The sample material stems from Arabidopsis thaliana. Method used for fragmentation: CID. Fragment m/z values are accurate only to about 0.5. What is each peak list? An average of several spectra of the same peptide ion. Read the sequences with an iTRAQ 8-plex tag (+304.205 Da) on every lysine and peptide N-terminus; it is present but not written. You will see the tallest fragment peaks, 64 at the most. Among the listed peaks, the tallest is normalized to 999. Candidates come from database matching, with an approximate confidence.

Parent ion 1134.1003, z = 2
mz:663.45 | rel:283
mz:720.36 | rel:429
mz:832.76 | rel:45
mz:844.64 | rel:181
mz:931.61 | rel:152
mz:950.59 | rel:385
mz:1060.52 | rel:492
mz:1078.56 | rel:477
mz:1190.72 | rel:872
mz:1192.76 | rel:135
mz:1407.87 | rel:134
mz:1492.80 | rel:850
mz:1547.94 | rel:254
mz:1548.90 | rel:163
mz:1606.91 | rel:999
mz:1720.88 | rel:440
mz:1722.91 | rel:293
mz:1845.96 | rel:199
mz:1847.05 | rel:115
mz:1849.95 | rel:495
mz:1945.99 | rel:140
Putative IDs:
  IEDLSSQLQTQAAQQFR	90%
Modified residues: only the fixed ones
Calculated mass: 2266.1860 Da
Source protein: Nascent polypeptide-associated complex subunit alpha-like protein 2 (At3g49470, Q94JX9)
Location: 128-144
Taxon: Arabidopsis thaliana
Residues the ladder does not order: D3-L4, S5-Q7, L8-Q11, A12-Q15, F16-R17
Fragment ions:
720.36: y6
844.64: b5-18
931.61: b6-18 or y8-18
1060.52: b7-17 or y9-17
1190.72: y10
1492.80: y13
1547.94: b11
1548.90: b11 M+1
1720.88: y15
1849.95: y16
1945.99: b15